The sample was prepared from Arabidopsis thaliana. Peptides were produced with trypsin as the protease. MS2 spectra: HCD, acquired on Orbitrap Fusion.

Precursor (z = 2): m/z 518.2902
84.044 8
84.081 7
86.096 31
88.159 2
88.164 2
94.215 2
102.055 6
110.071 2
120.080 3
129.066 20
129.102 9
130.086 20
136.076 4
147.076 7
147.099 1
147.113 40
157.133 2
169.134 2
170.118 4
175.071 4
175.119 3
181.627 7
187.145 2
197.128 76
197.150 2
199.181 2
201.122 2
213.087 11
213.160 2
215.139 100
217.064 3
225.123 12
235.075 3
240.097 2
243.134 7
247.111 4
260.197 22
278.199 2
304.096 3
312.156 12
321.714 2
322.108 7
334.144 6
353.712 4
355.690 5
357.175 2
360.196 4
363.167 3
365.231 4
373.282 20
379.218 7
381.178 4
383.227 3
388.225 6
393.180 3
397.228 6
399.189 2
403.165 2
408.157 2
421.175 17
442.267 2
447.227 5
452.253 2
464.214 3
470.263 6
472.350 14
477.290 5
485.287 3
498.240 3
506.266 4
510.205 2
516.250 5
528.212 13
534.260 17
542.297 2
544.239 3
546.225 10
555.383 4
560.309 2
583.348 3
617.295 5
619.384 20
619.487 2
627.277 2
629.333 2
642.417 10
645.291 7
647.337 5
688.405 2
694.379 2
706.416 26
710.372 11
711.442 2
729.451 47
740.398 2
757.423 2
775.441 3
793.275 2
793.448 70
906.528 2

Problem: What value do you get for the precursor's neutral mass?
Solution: The m/z less the proton mass (1.00728), all multiplied by 2, is 1034.566 Da.

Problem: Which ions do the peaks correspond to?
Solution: immonium E-H2O = 84.044, immonium K-NH3 = 84.081, immonium L/I = 86.096, a1 = 102.055, y1-H2O = 129.102, y1-NH3 = 130.086, internal SS-CO = 147.076, y1 = 147.113, internal SS = 175.071, internal IS = 201.122, internal VL = 213.160, a2 = 215.139, internal SM(ox)-H2O = 217.064, b2-H2O = 225.123, internal SM(ox) = 235.075, b2 = 243.134, internal M(ox)V = 247.111, y2 = 260.197, internal SSM(ox)-H2O = 304.096, b3-H2O = 312.156, y6-CH4SO++ = 321.714, internal SSM(ox) = 322.108, internal SM(ox)V = 334.144, y6++ = 353.712, internal M(ox)VL = 360.196, y7-CH4SO++ = 365.231, y3 = 373.282, y7-H2O++ = 388.225, y7++ = 397.228, b4-H2O = 399.189, internal SSM(ox)V = 421.175, internal SM(ox)VL = 447.227, y4 = 472.350, b5-H2O = 546.225, y5-CH4SO = 555.383, y5 = 619.384, y6-CH4SO = 642.417, b6-H2O = 645.291, y6-H2O = 688.405, y6 = 706.416, y7-CH4SO = 729.451, y7-H2O = 775.441, y7 = 793.448, y8 = 906.528

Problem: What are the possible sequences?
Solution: EISSM(ox)VLIK (confidence 99%)